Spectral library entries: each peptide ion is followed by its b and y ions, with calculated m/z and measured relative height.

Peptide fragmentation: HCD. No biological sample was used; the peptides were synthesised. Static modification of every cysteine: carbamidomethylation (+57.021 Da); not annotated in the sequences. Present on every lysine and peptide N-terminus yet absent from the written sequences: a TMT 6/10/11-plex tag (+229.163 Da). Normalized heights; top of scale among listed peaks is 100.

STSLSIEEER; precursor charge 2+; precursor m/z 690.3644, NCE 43
175.1190 100.0 y1, 304.1616 82.0 y2
317.2022 29.0 b1, 418.2499 19.0 b2
433.2041 26.0 y3, 505.2820 47.0 b3
562.2467 5.0 y4, 618.3660 37.0 b4
705.3980 68.0 b5, 762.3629 9.0 y6
818.4821 10.0 b6, 875.4469 5.0 y7
947.5247 13.0 b7, 962.4789 7.0 y8
1063.5266 5.0 y9, 1076.5673 4.0 b8
1205.6099 6.0 b9

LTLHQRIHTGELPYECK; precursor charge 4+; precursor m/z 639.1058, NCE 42
268.6568 7.0 y2^2+, 343.2543 27.0 b1
347.7261 3.0 b4^2+, 376.2757 93.0 y1
410.2541 9.0 b8^3+, 411.7554 3.0 b5^2+
443.9366 3.0 b9^3+, 444.3019 21.0 b2
462.9438 18.0 b10^3+, 489.8059 27.0 b6^2+
505.9579 32.0 b11^3+, 536.3064 100.0 y2
543.6526 4.0 b12^3+, 546.3480 8.0 b7^2+
557.3860 23.0 b3, 614.8774 32.0 b8^2+
665.3490 67.0 y3, 666.3456 23.0 y14^3+
693.9120 22.0 b10^2+, 758.4333 94.0 b11^2+
814.9753 11.0 b12^2+, 822.5035 5.0 b5
828.4123 35.0 y4, 925.4651 21.0 y5

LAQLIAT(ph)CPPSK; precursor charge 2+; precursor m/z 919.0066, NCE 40
343.2543 45.0 b1, 376.2757 54.0 y1
414.2914 31.0 b2, 463.3078 6.0 y2
542.3500 68.0 b3, 560.3605 20.0 y3
655.4340 63.0 b4, 657.4133 100.0 y4
768.5181 37.0 b5, 817.4440 18.0 y5
839.5552 17.0 b6

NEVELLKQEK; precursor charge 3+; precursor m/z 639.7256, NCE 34
344.2131 41.0 b1, 376.2757 69.0 y1
473.2557 82.0 b2, 495.8210 55.0 y4^2+
505.3183 36.0 y2, 552.3631 44.0 y5^2+
572.3242 36.0 b3, 608.9051 85.0 y6^2+
633.3769 79.0 y3, 642.9000 100.0 b7^2+
673.4264 47.0 y7^2+, 701.3668 60.0 b4
706.9293 37.0 b8^2+, 722.9606 80.0 y8^2+
771.4506 47.0 b9^2+, 787.4819 39.0 y9^2+
814.4508 32.0 b5, 927.5349 17.0 b6
990.6348 12.0 y4, 1103.7189 6.0 y5

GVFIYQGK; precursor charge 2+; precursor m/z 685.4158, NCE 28
287.1917 32.0 b1, 376.2757 22.0 y1
386.2601 100.0 b2, 433.2972 69.0 y2
533.3285 66.0 b3, 561.3558 51.0 y3
646.4125 70.0 b4, 724.4191 75.0 y4
809.4759 20.0 b5, 837.5032 22.0 y5
937.5345 18.0 b6, 984.5716 37.0 y6
994.5559 3.0 b7, 1083.6400 6.0 y7

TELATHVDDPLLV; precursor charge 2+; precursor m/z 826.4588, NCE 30
231.1703 3.0 y2, 441.3072 9.0 y4
441.7478 18.0 b6^2+, 460.2605 2.0 b2
491.2820 11.0 b7^2+, 548.7955 16.0 b8^2+
573.3445 3.0 b3, 606.3089 100.0 b9^2+
644.3817 5.0 b4, 654.8353 54.0 b10^2+
711.3773 69.0 b11^2+, 745.4293 10.0 b5
767.9194 22.0 b12^2+, 882.4882 6.0 b6
981.5566 4.0 b7, 1096.5836 4.0 b8
1211.6106 15.0 b9

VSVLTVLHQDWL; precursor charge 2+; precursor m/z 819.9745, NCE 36
318.1812 8.0 y2, 329.2386 18.0 b1
416.2707 16.0 b2, 515.3391 23.0 b3
539.8447 25.0 b8^2+, 561.2667 3.0 y4
603.8740 29.0 b9^2+, 628.4232 35.0 b4
661.3875 95.0 b10^2+, 698.3256 13.0 y5
729.4708 77.0 b5, 754.4271 6.0 b11^2+
828.5392 85.0 b6, 941.6233 100.0 b7
1078.6823 3.0 b8

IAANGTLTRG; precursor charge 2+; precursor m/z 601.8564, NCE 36
232.1404 8.0 y2, 333.1881 6.0 y3
343.2543 76.0 b1, 414.2914 34.0 b2
446.2722 5.0 y4, 485.3285 20.0 b3
547.3198 5.0 y5, 564.3403 24.0 b9^2+
599.3714 18.0 b4, 604.3413 11.0 y6
656.3929 15.0 b5, 718.3842 12.0 y7
757.4406 43.0 b6, 789.4213 30.0 y8
860.4584 100.0 y9, 870.5247 18.0 b7
971.5723 8.0 b8

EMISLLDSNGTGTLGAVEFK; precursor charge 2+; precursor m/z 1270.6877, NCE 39
359.2128 65.0 b1, 376.2757 49.0 y1
490.2533 100.0 b2, 523.3442 59.0 y2
603.3373 61.0 b3, 652.3867 45.0 y3
690.3694 75.0 b4, 751.4551 24.0 y4
803.4534 42.0 b5, 822.4922 13.0 y5
879.5137 36.0 y6, 916.5375 25.0 b6
992.5978 12.0 y7, 1031.5645 42.0 b7
1093.6455 5.0 y8, 1118.5964 8.0 b8
1150.6670 12.0 y9, 1232.6394 7.0 b9
1251.7146 5.0 y10, 1289.6609 5.0 b10
1308.7361 8.0 y11, 1390.7085 2.0 b11
1422.7791 3.0 y12, 1447.7300 2.0 b12
1509.8110 8.0 y13, 1548.7777 2.0 b13
1624.8380 3.0 y14, 1737.9220 2.0 y15
1789.9203 1.0 b16

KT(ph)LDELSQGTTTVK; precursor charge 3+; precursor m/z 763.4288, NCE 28
294.2177 10.0 b1^2+, 376.2757 70.0 y1
384.7247 63.0 b2^2+, 441.2667 17.0 b3^2+
475.3441 44.0 y2, 482.2873 4.0 y7^2+
498.7802 100.0 b4^2+, 525.8033 4.0 y8^2+
563.3015 52.0 b5^2+, 576.3918 51.0 y3
587.4281 4.0 b1, 619.8435 58.0 b6^2+
663.3596 12.0 b7^2+, 677.4395 51.0 y4
727.3889 37.0 b8^2+, 755.8995 26.0 b9^2+
778.4872 33.0 y5, 806.4234 9.0 b10^2+
835.5087 78.0 y6, 856.9473 4.0 b11^2+
907.4711 3.0 b12^2+, 963.5672 18.0 y7
1050.5992 41.0 y8, 1163.6833 13.0 y9
1238.6798 4.0 b6, 1292.7260 23.0 y10
1407.7528 11.0 y11, 1520.8369 13.0 y12

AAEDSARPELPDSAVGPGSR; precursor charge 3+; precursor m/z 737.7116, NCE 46
175.1190 55.0 y1, 262.1510 8.0 y2
301.2073 51.0 b1, 319.1725 4.0 y3
322.1797 2.0 y7^2+, 372.2444 31.0 b2
416.2252 25.0 y4, 465.7458 11.0 b7^2+
471.7356 1.0 y10^2+, 473.2467 29.0 y5
501.2870 35.0 b3, 514.2722 4.0 b8^2+
572.3151 14.0 y6, 578.7935 25.0 b9^2+
616.3140 100.0 b4, 635.3354 12.0 b10^2+
643.3522 12.0 y7, 683.8618 2.0 b11^2+
703.3460 42.0 b5, 719.3759 2.0 y14^2+
730.3842 93.0 y8, 741.3753 42.0 b12^2+
754.8944 1.0 y15^2+, 774.3831 20.0 b6
784.8914 15.0 b13^2+, 798.4105 9.0 y16^2+
820.4099 5.0 b14^2+, 845.4112 11.0 y9
869.9441 1.0 b15^2+, 898.4548 3.0 b16^2+
930.4843 1.0 b7, 942.4639 40.0 y10
1019.0079 1.0 b19^2+, 1055.5480 12.0 y11
1156.5796 2.0 b9, 1184.5906 3.0 y12
1281.6433 20.0 y13, 1481.7434 2.0 b12

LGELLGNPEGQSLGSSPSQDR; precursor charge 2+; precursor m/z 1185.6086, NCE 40
175.1190 37.0 y1, 290.1459 4.0 y2
343.2543 27.0 b1, 400.2757 20.0 b2
418.2045 3.0 y3, 505.2365 3.0 y4
529.3184 100.0 b3, 602.2892 23.0 y5
642.4024 55.0 b4, 689.3213 9.0 y6
755.4865 28.0 b5, 776.3533 6.0 y7
812.5079 22.0 b6, 833.3748 15.0 y8
926.5508 41.0 b7, 946.4589 8.0 y9
1023.6036 2.0 b8, 1033.4908 10.0 y10
1152.6462 7.0 b9, 1161.5494 3.0 y11
1209.6677 3.0 b10, 1218.5709 28.0 y12
1337.7262 4.0 b11, 1347.6135 4.0 y13
1424.7583 2.0 b12, 1444.6663 30.0 y14
1537.8423 1.0 b13, 1558.7092 4.0 y15
1615.7307 19.0 y16, 1728.8147 7.0 y17
1841.8988 5.0 y18

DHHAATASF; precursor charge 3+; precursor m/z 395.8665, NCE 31
166.0863 82.7 y1, 253.1183 14.3 y2
310.1611 97.9 b3^2+, 345.1971 32.6 b1
345.6797 94.9 b4^2+, 381.1982 50.0 b5^2+
431.7221 15.3 b6^2+, 467.2406 6.1 b7^2+
482.2561 100.0 b2, 510.7567 3.1 b8^2+
619.3150 22.4 b3, 690.3521 10.2 b4
761.3892 2.0 b5